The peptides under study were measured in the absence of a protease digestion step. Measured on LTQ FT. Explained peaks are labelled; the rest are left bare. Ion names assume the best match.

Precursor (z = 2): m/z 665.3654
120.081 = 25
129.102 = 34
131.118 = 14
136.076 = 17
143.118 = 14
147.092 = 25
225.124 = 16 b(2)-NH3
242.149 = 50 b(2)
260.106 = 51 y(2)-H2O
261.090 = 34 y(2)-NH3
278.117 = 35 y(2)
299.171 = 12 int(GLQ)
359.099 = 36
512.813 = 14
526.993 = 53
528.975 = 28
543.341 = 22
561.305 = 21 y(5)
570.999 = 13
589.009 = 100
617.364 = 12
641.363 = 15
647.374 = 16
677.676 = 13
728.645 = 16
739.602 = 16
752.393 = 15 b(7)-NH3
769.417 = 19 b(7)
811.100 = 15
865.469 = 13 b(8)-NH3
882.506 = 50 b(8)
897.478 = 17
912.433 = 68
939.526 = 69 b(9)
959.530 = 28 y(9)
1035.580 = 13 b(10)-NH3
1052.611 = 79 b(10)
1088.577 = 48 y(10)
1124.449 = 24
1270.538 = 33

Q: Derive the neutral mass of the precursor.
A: That works out to 1328.716 Da: (m/z − 1.00728) × 2.

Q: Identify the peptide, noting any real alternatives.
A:
1. LQEGKNVIGLQM (firm)

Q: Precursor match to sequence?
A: That is an error of +3.0 ppm, since the calculated m/z is 665.3634.